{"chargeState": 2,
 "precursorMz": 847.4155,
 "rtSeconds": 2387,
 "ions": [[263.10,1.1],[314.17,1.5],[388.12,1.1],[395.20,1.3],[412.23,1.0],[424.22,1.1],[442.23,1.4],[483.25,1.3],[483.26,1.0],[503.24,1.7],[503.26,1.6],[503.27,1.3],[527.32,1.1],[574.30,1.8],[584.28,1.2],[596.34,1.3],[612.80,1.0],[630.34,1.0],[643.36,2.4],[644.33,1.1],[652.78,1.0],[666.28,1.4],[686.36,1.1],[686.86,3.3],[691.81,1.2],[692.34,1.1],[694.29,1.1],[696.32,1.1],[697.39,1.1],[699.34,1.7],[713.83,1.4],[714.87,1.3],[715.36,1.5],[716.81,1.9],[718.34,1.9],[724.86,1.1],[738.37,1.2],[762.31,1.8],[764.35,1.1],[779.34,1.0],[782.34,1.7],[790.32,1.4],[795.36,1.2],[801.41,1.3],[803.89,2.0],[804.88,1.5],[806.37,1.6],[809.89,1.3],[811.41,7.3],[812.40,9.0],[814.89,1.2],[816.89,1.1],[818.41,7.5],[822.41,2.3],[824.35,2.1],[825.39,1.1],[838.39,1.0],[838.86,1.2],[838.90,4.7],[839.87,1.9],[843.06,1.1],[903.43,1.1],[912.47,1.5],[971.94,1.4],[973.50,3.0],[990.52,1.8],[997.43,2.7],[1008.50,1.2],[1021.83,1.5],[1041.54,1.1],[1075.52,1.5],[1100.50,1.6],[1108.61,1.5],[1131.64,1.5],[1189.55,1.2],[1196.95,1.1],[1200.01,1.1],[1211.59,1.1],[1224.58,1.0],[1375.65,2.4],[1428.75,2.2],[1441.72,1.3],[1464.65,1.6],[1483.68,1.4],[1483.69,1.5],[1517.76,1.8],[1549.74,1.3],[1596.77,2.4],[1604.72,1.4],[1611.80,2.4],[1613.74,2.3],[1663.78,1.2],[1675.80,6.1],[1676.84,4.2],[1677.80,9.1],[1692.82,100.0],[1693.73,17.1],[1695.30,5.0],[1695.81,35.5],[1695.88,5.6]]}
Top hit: PIGNTLTNTYDNWGK
How sure: weak
Fragment matches: b_5 at 483.25, b_6 at 596.34, b_7 at 697.39, y_12++ at 713.83, y_6-H2O at 764.35, y_6 at 782.34, precursor-NH3++ at 838.90, b_9 at 912.47, y_8 at 997.43, b_10 at 1075.52, y_10 at 1211.59, y_13 at 1483.68, y_14 at 1596.77

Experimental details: Sample organism: Chryseobacterium nematophagum. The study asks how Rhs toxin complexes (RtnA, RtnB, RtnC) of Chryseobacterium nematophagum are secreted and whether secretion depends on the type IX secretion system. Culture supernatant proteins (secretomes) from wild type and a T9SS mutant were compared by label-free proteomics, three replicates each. Conditions of this sample: material: culture supernatant (secreted proteins); genotype: wild type; time: overnight culture; extract: TCA precipitation. Digestion enzyme: trypsin. Acquired on timsTOF HT.